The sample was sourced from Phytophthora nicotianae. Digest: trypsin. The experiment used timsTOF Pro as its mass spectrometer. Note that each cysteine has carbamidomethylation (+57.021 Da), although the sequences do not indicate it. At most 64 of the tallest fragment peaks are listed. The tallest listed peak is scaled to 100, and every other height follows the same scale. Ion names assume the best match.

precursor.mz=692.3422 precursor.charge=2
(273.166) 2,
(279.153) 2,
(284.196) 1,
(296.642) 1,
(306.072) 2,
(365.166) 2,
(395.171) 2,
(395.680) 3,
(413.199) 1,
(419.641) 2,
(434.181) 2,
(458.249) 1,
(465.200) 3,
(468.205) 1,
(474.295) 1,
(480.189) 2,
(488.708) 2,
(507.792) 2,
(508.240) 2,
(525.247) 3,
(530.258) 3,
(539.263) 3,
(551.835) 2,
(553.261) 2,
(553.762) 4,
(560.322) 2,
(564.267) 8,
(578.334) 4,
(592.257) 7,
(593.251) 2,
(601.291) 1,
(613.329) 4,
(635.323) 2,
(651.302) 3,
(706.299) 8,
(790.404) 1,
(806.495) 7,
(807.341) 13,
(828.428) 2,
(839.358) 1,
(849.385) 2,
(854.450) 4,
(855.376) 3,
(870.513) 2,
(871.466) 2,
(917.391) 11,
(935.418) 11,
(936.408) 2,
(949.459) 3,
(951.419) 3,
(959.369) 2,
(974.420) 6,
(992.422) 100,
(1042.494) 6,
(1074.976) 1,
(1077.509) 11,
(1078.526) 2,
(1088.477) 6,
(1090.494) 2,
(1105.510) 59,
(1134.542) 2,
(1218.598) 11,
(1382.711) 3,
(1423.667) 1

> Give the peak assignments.
| m/z | ion |
|---|---|
| 592.257 | b4 |
| 706.299 | b5 |
| 807.341 | b6 |
| 935.418 | b7 |
| 468.205 | b7²⁺ |
| 992.422 | b8 |
| 1105.510 | b9 |
| 553.261 | b9²⁺ |
| 1218.598 | b10 |
| 560.322 | y5-NH3 |
| 395.171 | b6-H2O²⁺ |
| 917.391 | b7-H2O |
| 974.420 | b8-H2O |
| 1088.477 | b9-NH3 |
| 601.291 | b10-NH3²⁺ |
| 284.196 | internal-GLI |

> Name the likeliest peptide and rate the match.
{"HYYQNTQGLIF": "99%"}

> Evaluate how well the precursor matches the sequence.
We calculate m/z 692.3382, so the error is +5.7 ppm.

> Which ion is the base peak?
Identity of m/z 992.422: b8 - the first 8 residues (HYYQNTQG), charge 1+.

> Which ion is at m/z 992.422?
m/z 992.422, ion b8, the first 8 residues (HYYQNTQG), charge 1+.

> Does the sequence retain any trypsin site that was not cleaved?
Zero missed sites.